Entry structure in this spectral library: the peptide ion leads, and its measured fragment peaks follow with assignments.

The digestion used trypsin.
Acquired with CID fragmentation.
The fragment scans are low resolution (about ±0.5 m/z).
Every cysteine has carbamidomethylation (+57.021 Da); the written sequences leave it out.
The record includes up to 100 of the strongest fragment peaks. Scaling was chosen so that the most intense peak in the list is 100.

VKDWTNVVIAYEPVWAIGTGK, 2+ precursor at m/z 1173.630
475.13 11 y(5)
546.20 10 y(6)
730.13 8
732.15 14 y(7)
744.18 8 b(6)
809.10 8
826.09 11 b(7)-NH3
828.07 8
843.19 28 b(7)
844.24 21
925.14 10 b(8)-NH3
926.21 10
928.24 57 y(9)
929.22 39 y(9)+i
930.14 17
931.08 8
942.27 37 b(8)
943.21 31
944.29 14
957.47 10
974.13 8
1017.36 12
1025.67 8
1029.23 8
1036.00 9
1037.06 8
1038.20 11 b(9)-NH3
1039.25 10
1040.26 8
1041.22 8
1044.24 8
1055.23 61 b(9)
1056.20 46 b(9)+i
1057.23 57 y(10)
1058.27 40 y(10)+i
1059.36 17
1073.23 13
1099.19 8
1109.31 13 b(10)-NH3
1112.60 8
1116.46 12
1124.06 15 y(20)²⁺
1125.01 8
1126.22 46 b(10)
1127.24 34 b(10)+i
1128.31 20
1129.32 10
1130.48 13
1132.28 10
1133.34 9
1134.14 9
1135.34 9
1136.90 17
1137.55 9
1138.34 17
1139.44 12
1141.02 19
1142.91 20
1144.88 8
1145.71 8
1147.10 15
1148.03 10
1149.12 14
1150.34 20
1151.64 16
1152.99 11
1155.84 38
1156.81 32
1157.67 11
1220.26 52 y(11)
1221.27 62
1222.20 22
1223.21 8
1259.55 9
1289.32 28 b(11)
1290.28 19 b(11)+i
1291.28 100 y(12)
1292.24 82 y(12)+i
1293.29 36
1294.24 11
1394.56 9
1404.33 64 y(13)
1405.29 68 y(13)+i
1406.29 31
1407.28 9
1418.24 23 b(12)
1419.29 23 b(12)+i
1420.31 20
1485.08 8
1496.12 8
1497.21 12
1503.32 54
1504.35 52
1505.33 27
1506.25 12
1614.30 8
1717.36 11
1761.95 9
1818.55 9
1985.44 14
Match probability: 99%